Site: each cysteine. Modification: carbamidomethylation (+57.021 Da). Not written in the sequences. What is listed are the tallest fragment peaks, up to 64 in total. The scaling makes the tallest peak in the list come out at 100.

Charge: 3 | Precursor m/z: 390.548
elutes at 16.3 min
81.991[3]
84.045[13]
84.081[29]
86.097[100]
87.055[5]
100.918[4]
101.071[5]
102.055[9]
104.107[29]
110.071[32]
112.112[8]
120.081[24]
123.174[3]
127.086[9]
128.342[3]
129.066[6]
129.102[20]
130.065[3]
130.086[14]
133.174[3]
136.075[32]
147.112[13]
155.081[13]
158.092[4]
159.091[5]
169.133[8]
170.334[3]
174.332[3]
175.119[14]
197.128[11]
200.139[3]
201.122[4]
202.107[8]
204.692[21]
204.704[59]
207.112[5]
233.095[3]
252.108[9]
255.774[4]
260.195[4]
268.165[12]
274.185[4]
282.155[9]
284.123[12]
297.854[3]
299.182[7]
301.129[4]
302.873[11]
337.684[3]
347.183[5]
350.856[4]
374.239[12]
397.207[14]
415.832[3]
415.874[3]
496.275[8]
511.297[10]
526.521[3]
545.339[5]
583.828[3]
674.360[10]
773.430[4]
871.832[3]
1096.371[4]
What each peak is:
147.11  y1
260.20  y2
374.24  y3
511.30  y4
674.36  y5
337.68  y5++
773.43  y6
197.13  b2
268.17  b3
397.21  b4
496.28  b5
129.10  y1-H2O
130.09  y1-NH3
112.11  a1
169.13  a2
101.07  GA-CO internal
129.07  GA internal
252.11  HN internal
301.13  YH internal
84.05  imm(E-H2O)
84.08  imm(K-NH3)
86.10  imm(L/I)
87.06  imm(N)
102.06  imm(E)
110.07  imm(H)
136.08  imm(Y)
Interpretation: (+26.02)-IGAEVYHNLK (confidence 0.90)
Cleavages seen: 8 of 9
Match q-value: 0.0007
Precursor neutral mass: 1168.622 Da
Order taken from the database: I1-G2

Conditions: Taxon: Mus musculus. Sample details: treatment: anti-MCCA antibody pull-down. Peptides were generated by digestion with trypsin. Acquisition: HCD on Q Exactive.